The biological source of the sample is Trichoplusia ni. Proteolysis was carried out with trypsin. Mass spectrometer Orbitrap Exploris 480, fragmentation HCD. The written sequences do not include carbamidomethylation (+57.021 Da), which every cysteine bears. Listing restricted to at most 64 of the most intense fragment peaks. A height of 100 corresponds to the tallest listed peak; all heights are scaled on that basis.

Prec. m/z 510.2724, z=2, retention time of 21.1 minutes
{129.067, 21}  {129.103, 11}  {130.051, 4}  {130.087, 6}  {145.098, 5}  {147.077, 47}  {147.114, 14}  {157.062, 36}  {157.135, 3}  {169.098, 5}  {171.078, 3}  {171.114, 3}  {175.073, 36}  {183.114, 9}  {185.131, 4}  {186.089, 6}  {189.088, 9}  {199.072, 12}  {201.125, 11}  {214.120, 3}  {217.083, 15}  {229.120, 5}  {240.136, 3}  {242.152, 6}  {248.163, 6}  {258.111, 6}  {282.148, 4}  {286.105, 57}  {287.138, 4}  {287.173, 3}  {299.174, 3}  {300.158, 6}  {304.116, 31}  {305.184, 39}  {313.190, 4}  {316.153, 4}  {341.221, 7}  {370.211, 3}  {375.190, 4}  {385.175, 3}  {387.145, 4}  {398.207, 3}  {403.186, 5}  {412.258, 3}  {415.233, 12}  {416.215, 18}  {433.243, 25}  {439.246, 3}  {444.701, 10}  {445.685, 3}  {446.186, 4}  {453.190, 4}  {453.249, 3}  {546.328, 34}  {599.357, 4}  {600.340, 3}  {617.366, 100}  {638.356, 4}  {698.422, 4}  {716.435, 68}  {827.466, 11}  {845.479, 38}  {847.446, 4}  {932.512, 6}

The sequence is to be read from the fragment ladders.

Precursor m/z 510.2724 at 2+ works out to 1018.530 Da neutral mass.

The y series is read from the C-terminus and starts from water plus a proton (19.018):
y1 147.114: +128.096 = K
y2 248.163: +101.049 = T
y3 305.184: +57.021 = G
y4 433.243: +128.059 = Q
y5 546.328: +113.085 = L/I
y6 617.366: +71.038 = A
y7 716.435: +99.069 = V
y8 845.479: +129.044 = E
y9 932.512: +87.033 = S
Going from the last y ion to the whole peptide (MH+): 87.03 = S

b ladder, read from the N-terminal end, beginning with a proton (1.007):
b2 175.073: +174.066 = perhaps S + S
b3 304.116: +129.043 = E
b4 403.186: +99.070 = V

SSEVALQGTK matches; calculated mass 1018.529 Da. These steps cannot tell L from I.

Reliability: almost certain
Interpreted peaks: 129.103 y1-H2O | 130.087 y1-NH3 | 147.077 a2 | 147.114 y1 | 157.062 b2-H2O | 157.135 internal-AL-CO | 171.114 internal-VA | 175.073 b2 | 185.131 internal-AL | 186.089 internal-QG | 189.088 internal-SE-CO | 199.072 internal-SE-H2O | 201.125 internal-EV-CO | 217.083 internal-SE | 229.120 internal-EV | 242.152 internal-LQ | 248.163 y2 | 282.148 internal-EVA-H2O | 286.105 b3-H2O | 287.138 internal-QGT | 287.173 y3-H2O | 299.174 internal-LQG | 300.158 internal-EVA | 304.116 b3 | 305.184 y3 | 313.190 internal-ALQ | 316.153 internal-SEV | 370.211 internal-ALQG | 375.190 a4 | 385.175 b4-H2O | 403.186 b4 | 412.258 internal-VALQ | 415.233 y4-H2O | 416.215 y4-NH3 | 433.243 y4 | 546.328 y5 | 599.357 y6-H2O | 600.340 y6-NH3 | 617.366 y6 | 698.422 y7-H2O | 716.435 y7 | 827.466 y8-H2O | 845.479 y8 | 932.512 y9